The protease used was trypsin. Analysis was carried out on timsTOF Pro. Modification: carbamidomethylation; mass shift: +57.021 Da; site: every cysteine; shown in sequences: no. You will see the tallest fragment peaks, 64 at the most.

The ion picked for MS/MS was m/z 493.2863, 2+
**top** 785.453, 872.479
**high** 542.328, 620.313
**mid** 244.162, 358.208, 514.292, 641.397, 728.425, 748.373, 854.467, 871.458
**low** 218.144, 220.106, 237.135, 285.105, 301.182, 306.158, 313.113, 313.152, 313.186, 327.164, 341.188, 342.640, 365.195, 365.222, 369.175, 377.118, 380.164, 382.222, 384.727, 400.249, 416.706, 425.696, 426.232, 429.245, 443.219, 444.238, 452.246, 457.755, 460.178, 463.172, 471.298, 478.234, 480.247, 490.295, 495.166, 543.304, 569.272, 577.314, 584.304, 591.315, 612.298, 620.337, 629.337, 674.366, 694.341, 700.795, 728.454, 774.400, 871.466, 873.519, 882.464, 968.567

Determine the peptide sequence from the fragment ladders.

The precursor ion at m/z 493.2863 carries charge 2+, so its neutral mass is 984.558 Da.

Starting from water plus a proton (19.018), the y series reads from the C-terminus:
y2 244.162: +225.144 = possibly K + P (order not shown)
y3 358.208: +114.046 = N
y4 429.245: +71.037 = A
y5 542.328: +113.083 = L/I
y6 641.397: +99.069 = V
y7 728.425: +87.028 = S
y8 785.453: +57.028 = G
y9 872.479: +87.026 = S
Gap from the last y ion to MH+: 113.09 = L/I

These singly charged ions give only part of the sequence: LSGSVLAN[gap 225.144]. Read L as L or I.

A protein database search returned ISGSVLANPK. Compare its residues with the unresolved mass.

225.144 Da is PK, whose residues add up to 225.148.
Total: 984.560 Da calculated, 984.558 Da from the precursor.

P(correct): 99%
Peak assignments:
* 244.162 = y2
* 327.164 = b4-H2O
* 358.208 = y3
* 426.232 = b5-H2O
* 429.245 = y4
* 444.238 = b5
* 542.328 = y5
* 641.397 = y6
* 728.425 = y7
* 785.453 = y8
* 854.467 = y9-H2O
* 872.479 = y9